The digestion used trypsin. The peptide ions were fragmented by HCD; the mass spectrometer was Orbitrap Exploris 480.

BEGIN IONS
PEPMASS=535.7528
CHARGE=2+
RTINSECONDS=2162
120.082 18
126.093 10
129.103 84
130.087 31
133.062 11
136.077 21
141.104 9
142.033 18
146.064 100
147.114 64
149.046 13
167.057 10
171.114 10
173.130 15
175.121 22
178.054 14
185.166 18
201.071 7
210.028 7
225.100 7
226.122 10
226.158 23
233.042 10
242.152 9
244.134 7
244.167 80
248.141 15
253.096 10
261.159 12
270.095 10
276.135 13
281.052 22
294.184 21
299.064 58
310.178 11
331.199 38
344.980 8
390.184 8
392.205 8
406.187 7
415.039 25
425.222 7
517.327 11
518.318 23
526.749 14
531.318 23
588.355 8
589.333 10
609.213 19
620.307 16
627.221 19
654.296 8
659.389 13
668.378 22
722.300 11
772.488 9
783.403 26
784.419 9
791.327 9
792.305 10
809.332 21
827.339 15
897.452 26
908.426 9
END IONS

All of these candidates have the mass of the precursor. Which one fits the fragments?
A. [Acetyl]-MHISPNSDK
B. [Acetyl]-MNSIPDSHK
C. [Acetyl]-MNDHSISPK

Candidate C.

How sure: probable
Interpreted peaks: y(1)-H2O+ = 129.103, y(1)-NH3+ = 130.087, a(1)+ = 146.064, y(1)+ = 147.114, int HS = 225.100, y(2)-H2O+ = 226.158, y(2)+ = 244.167, int DH = 253.096, b(2)-H2O+ = 270.095, y(3)+ = 331.199, y(7)++ = 392.205, p-H2O++ = 526.749, y(5)+ = 531.318, b(5)-H2O+ = 609.213, b(5)+ = 627.221, y(6)+ = 668.378, b(6)-H2O+ = 722.300, y(7)+ = 783.403, b(7)-H2O+ = 809.332, b(7)+ = 827.339, y(8)+ = 897.452